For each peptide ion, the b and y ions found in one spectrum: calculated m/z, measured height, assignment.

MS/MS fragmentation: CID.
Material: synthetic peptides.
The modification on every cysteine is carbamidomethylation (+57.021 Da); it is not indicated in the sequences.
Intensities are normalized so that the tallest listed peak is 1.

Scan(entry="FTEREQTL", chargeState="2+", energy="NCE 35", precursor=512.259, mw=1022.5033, peak_list={446.712: (1.00, "b7++"), 791.368: (0.59, "b6"), 775.394: (0.38, "y6"), 233.150: (0.29, "y2"), 892.416: (0.24, "b7"), 249.123: (0.21, "b2"), 438.725: (0.09, "y7++"), 534.267: (0.09, "b4"), 646.352: (0.09, "y5"), 663.310: (0.09, "b5"), 396.188: (0.06, "b6++"), 876.442: (0.06, "y7")})

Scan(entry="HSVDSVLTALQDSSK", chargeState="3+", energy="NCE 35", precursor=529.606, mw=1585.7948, peak_list={677.346: (1.00, "y6"), 512.277: (0.92, "b10++"), 564.262: (0.48, "y5"), 420.217: (0.46, "b8++"), 625.294: (0.44, "b6"), 455.735: (0.36, "b9++"), 425.219: (0.29, "y8++"), 374.695: (0.28, "y7++"), 849.431: (0.28, "y8"), 481.761: (0.24, "y9++"), 738.378: (0.24, "b7"), 369.693: (0.21, "b7++"), 436.204: (0.21, "y4"), 748.384: (0.21, "y7"), 910.463: (0.16, "b9"), 576.306: (0.10, "b11++"), 633.820: (0.09, "b12++"), 632.325: (0.08, "y12++"), 321.177: (0.07, "y3"), 339.177: (0.07, "y6++"), 839.426: (0.07, "b8"), 234.145: (0.06, "y2"), 720.852: (0.06, "b14++"), 313.151: (0.03, "b6++"), 962.515: (0.03, "y9"), 439.194: (0.02, "b4"), 526.226: (0.01, "b5"), 1023.547: (0.01, "b10")})

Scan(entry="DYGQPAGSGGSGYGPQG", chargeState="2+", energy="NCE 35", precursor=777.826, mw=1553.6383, peak_list={1091.475: (1.00, "y13"), 464.178: (0.41, "b4"), 1197.481: (0.32, "b13"), 632.267: (0.28, "b6"), 923.385: (0.28, "y11"), 689.289: (0.21, "b7"), 358.172: (0.19, "y4"), 722.310: (0.16, "y8"), 665.289: (0.14, "y7"), 578.257: (0.13, "y6"), 1254.502: (0.13, "b14"), 279.098: (0.11, "b2"), 866.364: (0.10, "y10"), 977.396: (0.09, "b11"), 301.151: (0.08, "y3"), 890.364: (0.07, "b10"), 521.235: (0.06, "y5"), 833.342: (0.06, "b9"), 994.422: (0.06, "y12"), 336.119: (0.05, "b3"), 561.230: (0.04, "b5"), 1034.417: (0.04, "b12"), 1219.534: (0.03, "y14"), 1351.555: (0.02, "b15")})

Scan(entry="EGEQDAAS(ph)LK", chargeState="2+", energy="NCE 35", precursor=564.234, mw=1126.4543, peak_list={427.195: (1.00, "y3"), 684.296: (0.59, "y6"), 498.232: (0.42, "y4"), 471.202: (0.39, "y8++"), 499.713: (0.13, "y9++"), 260.197: (0.12, "y2"), 406.681: (0.12, "y7++"), 444.173: (0.07, "b4"), 569.269: (0.06, "y5"), 630.237: (0.06, "b6"), 812.355: (0.06, "y7"), 701.274: (0.05, "b7"), 981.356: (0.03, "b9"), 998.419: (0.03, "y9"), 187.071: (0.02, "b2"), 316.114: (0.02, "b3"), 868.272: (0.02, "b8"), 285.138: (0.01, "y5++"), 342.652: (0.01, "y6++"), 941.398: (0.01, "y8")})

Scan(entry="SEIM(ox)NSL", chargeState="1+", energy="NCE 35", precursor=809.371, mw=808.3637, peak_list={678.276: (1.00, "b6"), 593.296: (0.44, "y5"), 477.201: (0.29, "b4"), 591.244: (0.29, "b5"), 480.212: (0.24, "y4"), 330.166: (0.04, "b3")})

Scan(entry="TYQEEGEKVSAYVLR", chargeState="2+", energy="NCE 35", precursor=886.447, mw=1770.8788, peak_list={708.284: (1.00, "b6"), 1121.631: (0.82, "y10"), 807.472: (0.69, "y7"), 935.567: (0.61, "y8"), 1064.490: (0.49, "b9"), 1250.674: (0.38, "y11"), 1379.717: (0.26, "y12"), 754.391: (0.24, "y13++"), 835.923: (0.20, "y14++"), 690.362: (0.18, "y12++"), 550.335: (0.16, "y4"), 621.372: (0.16, "y5"), 837.326: (0.16, "b7"), 625.841: (0.14, "y11++"), 387.271: (0.12, "y3"), 522.219: (0.07, "b4"), 965.421: (0.06, "b8"), 1597.774: (0.06, "b14"), 393.177: (0.05, "b3"), 651.262: (0.05, "b5"), 1507.775: (0.05, "y13"), 288.203: (0.04, "y2"), 561.319: (0.04, "y10++"), 1151.521: (0.04, "b10"), 1222.559: (0.04, "b11"), 1385.622: (0.04, "b12"), 1484.690: (0.04, "b13"), 265.118: (0.02, "b2"), 468.287: (0.02, "y8++"), 532.809: (0.02, "y9++"), 693.315: (0.01, "b12++")})

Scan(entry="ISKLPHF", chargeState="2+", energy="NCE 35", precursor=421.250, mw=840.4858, peak_list={338.711: (1.00, "b6++"), 364.708: (0.49, "y6++"), 641.377: (0.48, "y5"), 321.192: (0.47, "y5++"), 728.409: (0.43, "y6"), 303.145: (0.32, "y2"), 400.198: (0.30, "y3"), 513.282: (0.23, "y4"), 676.414: (0.23, "b6"), 166.086: (0.21, "y1"), 201.123: (0.18, "b2"), 329.218: (0.16, "b3"), 442.302: (0.12, "b4"), 539.355: (0.04, "b5")})

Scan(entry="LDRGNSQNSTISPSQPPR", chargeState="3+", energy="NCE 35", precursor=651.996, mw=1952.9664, peak_list={768.400: (1.00, "y7"), 681.368: (0.66, "y6"), 637.310: (0.53, "b12++"), 584.315: (0.35, "y5"), 593.794: (0.28, "b11++"), 369.224: (0.26, "y3"), 881.484: (0.26, "y8"), 793.382: (0.22, "b15++"), 341.188: (0.20, "y6++"), 385.219: (0.20, "b3"), 537.252: (0.19, "b10++"), 643.316: (0.07, "b6"), 890.435: (0.07, "b17++"), 1073.497: (0.07, "b10"), 1186.581: (0.07, "b11"), 486.728: (0.06, "b9++"), 771.374: (0.06, "b7"), 982.532: (0.06, "y9"), 441.246: (0.05, "y8++"), 443.212: (0.05, "b8++"), 497.283: (0.05, "y4"), 785.384: (0.05, "y15++"), 1273.613: (0.05, "b12"), 556.284: (0.03, "b5"), 863.435: (0.03, "y16++"), 885.417: (0.03, "b8"), 972.449: (0.03, "b9"), 491.769: (0.02, "y9++"), 592.307: (0.02, "y11++"), 685.837: (0.02, "b13++"), 729.353: (0.02, "b14++"), 841.908: (0.02, "b16++"), 1069.564: (0.02, "y10"), 229.118: (0.01, "b2"), 272.172: (0.01, "y2"), 535.285: (0.01, "y10++")})

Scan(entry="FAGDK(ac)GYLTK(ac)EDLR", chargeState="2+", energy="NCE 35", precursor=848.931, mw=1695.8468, peak_list={1136.595: (1.00, "y9"), 803.426: (0.94, "y6"), 916.510: (0.94, "y7"), 702.378: (0.65, "y5"), 1079.573: (0.39, "y8"), 894.436: (0.32, "b8"), 739.878: (0.29, "y12++"), 532.273: (0.28, "y4"), 1306.700: (0.27, "y10"), 1409.658: (0.26, "b12"), 781.352: (0.24, "b7"), 288.203: (0.21, "y2"), 653.854: (0.21, "y10++"), 561.267: (0.20, "b5"), 775.396: (0.16, "y13++"), 403.230: (0.15, "y3"), 995.483: (0.14, "b9"), 1165.589: (0.13, "b10"), 391.161: (0.11, "b4"), 618.288: (0.10, "b6"), 1294.631: (0.09, "b11"), 1478.749: (0.08, "y12"), 1522.742: (0.07, "b13"), 1549.786: (0.07, "y13"), 583.298: (0.04, "b10++"), 711.367: (0.03, "y11++"), 276.134: (0.02, "b3"), 447.721: (0.02, "b8++"), 705.333: (0.02, "b12++"), 1421.727: (0.02, "y11"), 458.759: (0.01, "y7++"), 540.290: (0.01, "y8++")})

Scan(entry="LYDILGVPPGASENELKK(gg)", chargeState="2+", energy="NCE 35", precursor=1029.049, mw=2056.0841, peak_list={1283.659: (1.00, "y11"), 774.440: (0.27, "b7"), 1439.749: (0.06, "y13"), 642.333: (0.03, "y11++"), 675.371: (0.03, "b6"), 1089.553: (0.03, "y9"), 1186.606: (0.03, "y10"), 392.182: (0.02, "b3"), 505.266: (0.02, "b4"), 618.350: (0.02, "b5"), 890.976: (0.02, "y16++"), 961.495: (0.02, "y7"), 972.507: (0.02, "y17++"), 1382.727: (0.02, "y12"), 502.335: (0.01, "y3"), 776.920: (0.01, "y14++")})